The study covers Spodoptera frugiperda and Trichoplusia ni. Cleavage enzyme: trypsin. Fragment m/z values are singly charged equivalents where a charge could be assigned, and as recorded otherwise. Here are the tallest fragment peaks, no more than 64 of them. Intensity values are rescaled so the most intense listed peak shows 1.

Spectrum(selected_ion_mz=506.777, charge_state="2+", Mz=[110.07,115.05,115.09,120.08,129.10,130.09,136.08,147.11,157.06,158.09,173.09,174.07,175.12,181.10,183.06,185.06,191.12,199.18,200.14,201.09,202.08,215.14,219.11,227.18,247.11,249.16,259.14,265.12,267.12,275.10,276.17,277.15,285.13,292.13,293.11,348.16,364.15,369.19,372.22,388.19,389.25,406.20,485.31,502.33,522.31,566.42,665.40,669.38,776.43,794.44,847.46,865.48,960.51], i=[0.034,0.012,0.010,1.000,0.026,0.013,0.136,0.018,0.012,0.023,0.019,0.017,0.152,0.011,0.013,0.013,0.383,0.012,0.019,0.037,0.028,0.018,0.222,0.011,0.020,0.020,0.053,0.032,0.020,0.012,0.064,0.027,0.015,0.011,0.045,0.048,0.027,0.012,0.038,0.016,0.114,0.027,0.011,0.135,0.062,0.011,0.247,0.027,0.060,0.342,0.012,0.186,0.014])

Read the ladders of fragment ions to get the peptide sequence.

The neutral mass is 1011.539 Da for the 2+ precursor at m/z 506.777.

With water plus a proton (19.018) as the starting point, the y ladder from the C-terminus reads:
y1 175.12: +156.10 = R
y2 276.17: +101.05 = T
y3 389.25: +113.08 = L/I
y4 502.33: +113.08 = L/I
y5 665.40: +163.07 = Y
y6 794.44: +129.04 = E
y7 865.48: +71.04 = A
Going from the last y ion to the whole peptide (MH+): 147.07 = F

b series | from N-terminus | start H+ (1.007):
b2 219.11: +218.10 = possibly A + F (order not shown)
b3 348.16: +129.05 = E

The peptide comes out as FAEYLLTR, calculated mass 1011.539 Da. Telling L from I takes more than these masses.

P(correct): 0.99
Annotation: 175.12 -> y1, 276.17 -> y2, 389.25 -> y3, 502.33 -> y4, 665.40 -> y5, 794.44 -> y6, 865.48 -> y7, 219.11 -> b2, 348.16 -> b3, 158.09 -> y1-NH3, 259.14 -> y2-NH3, 372.22 -> y3-NH3, 485.31 -> y4-NH3, 776.43 -> y6-H2O, 847.46 -> y7-H2O, 191.12 -> a2, 173.09 -> AE-CO internal, 199.18 -> LL-CO internal, 201.09 -> AE internal, 215.14 -> LT internal, 227.18 -> LL internal, 249.16 -> YL-CO internal, 265.12 -> EY-CO internal, 275.10 -> EY-H2O internal, 277.15 -> YL internal, 293.11 -> EY internal, 364.15 -> AEY internal, 388.19 -> EYL-H2O internal, 406.20 -> EYL internal, 120.08 -> imm(F), 136.08 -> imm(Y)